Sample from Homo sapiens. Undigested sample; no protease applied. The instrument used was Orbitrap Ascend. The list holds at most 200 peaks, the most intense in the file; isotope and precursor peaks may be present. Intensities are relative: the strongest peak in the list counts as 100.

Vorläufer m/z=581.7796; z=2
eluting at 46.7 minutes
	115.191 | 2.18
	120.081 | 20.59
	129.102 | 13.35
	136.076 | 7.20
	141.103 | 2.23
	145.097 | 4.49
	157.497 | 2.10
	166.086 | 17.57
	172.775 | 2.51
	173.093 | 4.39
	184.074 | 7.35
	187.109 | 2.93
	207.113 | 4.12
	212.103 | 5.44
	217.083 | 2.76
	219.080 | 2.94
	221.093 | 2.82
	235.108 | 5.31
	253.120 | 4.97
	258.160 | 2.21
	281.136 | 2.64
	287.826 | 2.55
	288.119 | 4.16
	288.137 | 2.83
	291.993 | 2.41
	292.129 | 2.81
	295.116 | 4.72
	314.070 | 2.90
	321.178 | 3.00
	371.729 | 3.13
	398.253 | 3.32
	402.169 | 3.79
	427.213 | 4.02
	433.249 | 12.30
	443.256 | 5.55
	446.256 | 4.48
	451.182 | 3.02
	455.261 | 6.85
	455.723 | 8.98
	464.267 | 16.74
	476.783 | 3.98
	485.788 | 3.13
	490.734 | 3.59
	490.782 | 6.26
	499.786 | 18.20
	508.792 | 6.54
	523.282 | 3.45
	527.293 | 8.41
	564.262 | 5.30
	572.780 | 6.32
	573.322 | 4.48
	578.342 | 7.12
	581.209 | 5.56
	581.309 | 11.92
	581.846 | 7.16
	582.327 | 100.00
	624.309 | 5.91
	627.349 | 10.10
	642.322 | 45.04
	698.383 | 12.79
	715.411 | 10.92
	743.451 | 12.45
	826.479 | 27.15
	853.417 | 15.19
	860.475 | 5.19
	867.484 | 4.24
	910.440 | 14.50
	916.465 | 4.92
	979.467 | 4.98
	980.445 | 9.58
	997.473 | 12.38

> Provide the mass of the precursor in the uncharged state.
The neutral mass is 1161.545 Da, from (m/z − 1.00728) × 2.

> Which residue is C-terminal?
Phenylalanine, written F.

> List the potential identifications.
#1 RQLEDPNGSF	99%

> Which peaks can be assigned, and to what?
- y1, 166.086
- y2, 253.120
- b3, 398.253
- b4, 527.293
- b5, 642.322
- b7, 853.417
- b7²⁺, 427.213
- b8, 910.440
- b8²⁺, 455.723
- b9, 997.473
- y2-H2O, 235.108
- y3-H2O, 292.129
- b5-H2O, 624.309
- b9-H2O, 979.467
- b9-NH3, 980.445
- p-H2O²⁺, 572.780
- Imm-F, 120.081

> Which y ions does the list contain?
y1 and y2.

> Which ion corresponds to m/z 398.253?
The peak at m/z 398.253 comes from b3, that is, the first 3 residues (RQL), charge 1+.

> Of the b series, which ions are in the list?
b3, b4, b5, b7, b8 and b9.